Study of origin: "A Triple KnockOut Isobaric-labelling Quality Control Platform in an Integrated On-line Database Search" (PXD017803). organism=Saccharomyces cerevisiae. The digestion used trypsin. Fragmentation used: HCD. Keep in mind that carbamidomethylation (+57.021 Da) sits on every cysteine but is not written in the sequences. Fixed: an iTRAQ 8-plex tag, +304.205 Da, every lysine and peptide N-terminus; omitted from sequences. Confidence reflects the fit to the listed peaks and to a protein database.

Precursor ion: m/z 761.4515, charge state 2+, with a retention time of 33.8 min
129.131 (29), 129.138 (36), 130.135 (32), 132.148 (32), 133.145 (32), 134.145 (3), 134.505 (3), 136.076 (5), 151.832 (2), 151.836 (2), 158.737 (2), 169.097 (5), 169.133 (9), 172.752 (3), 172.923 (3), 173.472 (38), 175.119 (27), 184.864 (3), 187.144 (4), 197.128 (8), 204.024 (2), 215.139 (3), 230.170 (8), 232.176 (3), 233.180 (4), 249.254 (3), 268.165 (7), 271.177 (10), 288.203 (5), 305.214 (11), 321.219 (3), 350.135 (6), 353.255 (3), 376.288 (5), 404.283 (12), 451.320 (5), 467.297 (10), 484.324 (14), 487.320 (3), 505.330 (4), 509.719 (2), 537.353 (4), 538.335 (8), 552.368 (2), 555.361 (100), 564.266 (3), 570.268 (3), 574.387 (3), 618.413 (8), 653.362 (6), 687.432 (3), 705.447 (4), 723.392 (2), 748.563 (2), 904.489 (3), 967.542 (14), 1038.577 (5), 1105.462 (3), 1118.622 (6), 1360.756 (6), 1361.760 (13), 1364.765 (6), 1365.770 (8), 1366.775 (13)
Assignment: VTLSFDAPVIR
Posterior probability: 99%
Calculated mass: 1520.8869 Da
Error: +1.0 ppm
Intensity explained: 43%
Cleavages seen: 8 of 10
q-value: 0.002
Precursor neutral mass: 1520.888 Da
Explained peaks:
175.119	y1
268.165	internal APV
271.177	y2-NH3
288.203	y2
305.214	tag ion
350.135	internal SFD
376.288	a1
404.283	b1
467.297	y4-NH3
484.324	y4
487.320	b2-H2O
505.330	b2
538.335	y5-NH3
555.361	y5
618.413	b3
653.362	y6-NH3
687.432	b4-H2O
705.447	b4
904.489	y8
967.542	b6
1038.577	b7
1118.622	y10